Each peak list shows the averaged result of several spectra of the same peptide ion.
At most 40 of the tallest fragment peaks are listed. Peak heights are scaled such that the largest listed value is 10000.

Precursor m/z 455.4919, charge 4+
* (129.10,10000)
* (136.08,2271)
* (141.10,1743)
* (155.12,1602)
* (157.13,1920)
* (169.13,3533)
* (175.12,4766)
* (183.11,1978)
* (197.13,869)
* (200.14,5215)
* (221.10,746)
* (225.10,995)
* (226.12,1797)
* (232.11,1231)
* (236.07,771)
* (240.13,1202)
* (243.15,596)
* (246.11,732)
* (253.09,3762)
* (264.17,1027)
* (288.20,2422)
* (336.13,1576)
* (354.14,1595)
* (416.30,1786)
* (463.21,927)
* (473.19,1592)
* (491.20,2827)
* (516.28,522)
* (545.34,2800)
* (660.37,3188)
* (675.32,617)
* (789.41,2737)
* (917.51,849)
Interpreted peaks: 200.14: y3-NH3++, 175.12: y1, 253.09: b2, 660.37: y5, 491.20: b4, 545.34: y4, 789.41: y6, 288.20: y2, 416.30: y3, 354.14: b3, 473.19: b4-H2O, 336.13: b3-H2O, 264.17: y4-H2O++, 225.10: a2, 463.21: a4, 917.51: y7, 246.11: b4++, 675.32: b6, 243.15: internal NK, 516.28: y8++
Top candidate: DHTHLALNKEDEKIR [0.99]
Elemental formula: C77H127N25O26
Backbone bonds with an ion: 12 of 14
Protein match: Respiratory nitrate reductase 1 alpha chain (narG, P09152)
Order not fixed by the main ion series: D1-H2, L5-A6

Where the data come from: Sampled organism(s): Escherichia coli. Acquired with HCD fragmentation.